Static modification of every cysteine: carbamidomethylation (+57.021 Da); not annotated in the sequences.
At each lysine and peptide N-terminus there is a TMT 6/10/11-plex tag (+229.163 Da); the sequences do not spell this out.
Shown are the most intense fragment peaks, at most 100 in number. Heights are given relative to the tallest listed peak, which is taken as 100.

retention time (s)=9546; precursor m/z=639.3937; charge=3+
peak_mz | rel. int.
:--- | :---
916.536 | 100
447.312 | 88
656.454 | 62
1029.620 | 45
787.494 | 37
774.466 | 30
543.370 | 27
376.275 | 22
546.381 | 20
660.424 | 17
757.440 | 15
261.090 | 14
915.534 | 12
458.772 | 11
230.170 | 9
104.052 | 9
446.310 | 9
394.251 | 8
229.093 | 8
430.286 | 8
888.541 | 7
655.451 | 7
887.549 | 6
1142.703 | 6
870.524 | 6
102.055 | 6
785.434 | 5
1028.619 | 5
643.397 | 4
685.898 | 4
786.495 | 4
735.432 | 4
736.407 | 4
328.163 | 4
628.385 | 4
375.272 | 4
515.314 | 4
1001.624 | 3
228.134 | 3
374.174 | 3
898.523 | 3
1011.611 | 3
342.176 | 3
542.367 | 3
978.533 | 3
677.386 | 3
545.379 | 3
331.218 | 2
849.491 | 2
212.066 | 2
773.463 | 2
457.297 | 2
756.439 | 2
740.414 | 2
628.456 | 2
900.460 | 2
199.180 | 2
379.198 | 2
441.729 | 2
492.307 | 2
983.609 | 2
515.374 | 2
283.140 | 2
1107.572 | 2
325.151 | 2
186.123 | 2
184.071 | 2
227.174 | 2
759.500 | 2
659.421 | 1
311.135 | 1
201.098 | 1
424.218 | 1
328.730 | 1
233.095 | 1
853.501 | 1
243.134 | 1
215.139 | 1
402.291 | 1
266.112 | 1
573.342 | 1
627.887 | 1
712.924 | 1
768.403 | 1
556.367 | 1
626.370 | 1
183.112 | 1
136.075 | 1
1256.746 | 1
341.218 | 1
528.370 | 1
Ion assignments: y1 +K = 376.275; y2 +A = 447.312; y3 +V = 546.381; y4 +N = 660.424; y5 +N = 774.466; y6 +I = 887.549; b1 +T = 331.218; b2 +V = 430.286; b3 +L = 543.370; b4 +I = 656.454; b5 +M = 787.494; b6 +E = 916.536; b7 +L = 1029.620; b8 +I = 1142.703; b9 +N = 1256.746; y3-H2O = 528.370; y4-NH3 = 643.397; y5-NH3 = 757.440; y6-NH3 = 870.524; y7-NH3 = 983.609; y7-NH3++ = 492.307; y11-NH3++ = 735.432; b6-H2O = 898.523; b7-H2O = 1011.611; a2 = 402.291; a3 = 515.374; a4 = 628.456; a5 = 759.500; a6 = 888.541; a7 = 1001.624; int(LI-CO) = 199.180; int(NN-CO) = 201.098; int(EL-CO) = 215.139; int(LI) = 227.174; int(IN) = 228.134; int(NN) = 229.093; int(ME-CO) = 233.095; int(EL) = 243.134; int(ME) = 261.090; int(NNV) = 328.163; int(LIN) = 341.218; int(INN) = 342.176; int(IME) = 374.174; imm E = 102.055; imm M = 104.052; whole tag = 230.170
Proposed peptide: TVLIMELINNVAK [secure, 99%]
Mods: only the fixed ones | Formula: C81[13C]8H156N18[15N]2O23S | Bond coverage: 12 of 12 | Neutral mass: 1915.159 Da

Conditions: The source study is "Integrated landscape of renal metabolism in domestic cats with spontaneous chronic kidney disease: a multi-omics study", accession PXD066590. In terms of species, the sample is from Felis catus. Tissue bead-beaten in RIPA, spiked with beta-lactoglobulin, reduced, alkylated, acetone precipitated, trypsin/Lys-C digested, TMT 6-plex labelled, pooled, RP and SCX cleaned; nanoLC-MS/MS on Orbitrap Fusion Lumos, three injections per TMT set. The sample: material: kidney medulla. The protease here was trypsin. The data come from Orbitrap Fusion Lumos.